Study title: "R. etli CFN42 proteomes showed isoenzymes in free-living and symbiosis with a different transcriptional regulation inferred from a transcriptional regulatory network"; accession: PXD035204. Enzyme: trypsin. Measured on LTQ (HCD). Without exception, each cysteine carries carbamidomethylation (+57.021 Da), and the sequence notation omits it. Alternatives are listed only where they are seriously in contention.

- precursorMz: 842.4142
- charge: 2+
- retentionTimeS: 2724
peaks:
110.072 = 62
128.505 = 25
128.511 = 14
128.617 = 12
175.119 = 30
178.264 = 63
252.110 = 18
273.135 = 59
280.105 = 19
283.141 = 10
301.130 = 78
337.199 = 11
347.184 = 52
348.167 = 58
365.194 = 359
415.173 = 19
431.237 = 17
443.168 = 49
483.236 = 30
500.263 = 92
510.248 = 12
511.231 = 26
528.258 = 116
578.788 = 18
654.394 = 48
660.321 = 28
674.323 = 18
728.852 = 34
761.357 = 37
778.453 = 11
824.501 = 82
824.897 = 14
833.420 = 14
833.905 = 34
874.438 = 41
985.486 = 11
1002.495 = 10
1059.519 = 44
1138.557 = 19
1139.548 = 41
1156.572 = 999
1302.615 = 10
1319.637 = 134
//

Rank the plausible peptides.
  LNHYPGQLSGGEQQR [very strong]

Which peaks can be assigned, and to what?
1156.572	y11
365.194	b3
1319.637	y12
528.258	b4
500.263	a4
301.130	HY internal
110.072	imm. H
273.135	HY-CO internal
348.167	b3-NH3
347.184	b3-H2O
1059.519	y10
1139.548	y11-NH3
874.438	y8
761.357	y7
833.905	precursor-NH3++
728.852	y13++
175.119	y1
660.321	y12++
511.231	b4-NH3
415.173	NHY internal
1138.557	y11-H2O
578.788	y11++
252.110	NH internal
674.323	y6
431.237	y3
510.248	b4-H2O
337.199	a3
1002.495	y9
283.141	PGQ internal
1302.615	y12-NH3

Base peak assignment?
That peak, m/z 1156.572, is y11: the last 11 residues (PGQLSGGEQQR), charge 1+.